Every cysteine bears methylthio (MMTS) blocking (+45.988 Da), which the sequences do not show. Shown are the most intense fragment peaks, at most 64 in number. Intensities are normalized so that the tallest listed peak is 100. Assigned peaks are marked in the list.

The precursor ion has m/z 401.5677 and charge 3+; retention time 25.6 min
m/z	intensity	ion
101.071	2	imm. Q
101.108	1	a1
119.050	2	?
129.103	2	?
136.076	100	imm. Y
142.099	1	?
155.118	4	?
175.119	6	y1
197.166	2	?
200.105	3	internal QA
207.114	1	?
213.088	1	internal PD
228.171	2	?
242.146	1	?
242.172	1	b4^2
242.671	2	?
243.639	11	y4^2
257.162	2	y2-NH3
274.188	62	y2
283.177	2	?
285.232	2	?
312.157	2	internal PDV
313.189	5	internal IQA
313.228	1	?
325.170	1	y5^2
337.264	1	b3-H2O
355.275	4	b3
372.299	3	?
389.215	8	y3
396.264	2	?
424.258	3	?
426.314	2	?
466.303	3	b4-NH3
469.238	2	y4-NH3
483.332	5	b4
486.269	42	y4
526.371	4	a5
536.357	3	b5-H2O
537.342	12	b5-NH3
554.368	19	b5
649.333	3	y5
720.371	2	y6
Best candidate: KLIQAYPDVR (confidence 99%)
Chemical formula: C55H91N15O15
Calculated monoisotopic mass: 1201.6819 Da
Error: -0.5 ppm
Backbone bonds with an ion: 7 of 9
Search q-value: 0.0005
Source protein: Thioredoxin-3, mitochondrial (TRX3, P25372)
Location: 67-76
Organism: Saccharomyces cerevisiae
Precursor neutral mass: 1201.681 Da
Peptide ends: one end was not made by the enzyme
Order taken from the database: K1-I3

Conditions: The sample under study is from Saccharomyces cerevisiae. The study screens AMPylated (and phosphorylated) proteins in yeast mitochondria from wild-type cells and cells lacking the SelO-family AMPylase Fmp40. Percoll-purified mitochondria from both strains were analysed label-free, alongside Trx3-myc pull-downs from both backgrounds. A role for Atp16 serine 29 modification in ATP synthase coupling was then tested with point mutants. The sample: material: mitochondria; method: Orbitrap Exploris 480, DDA positive mode. Proteins were proteolysed with trypsin.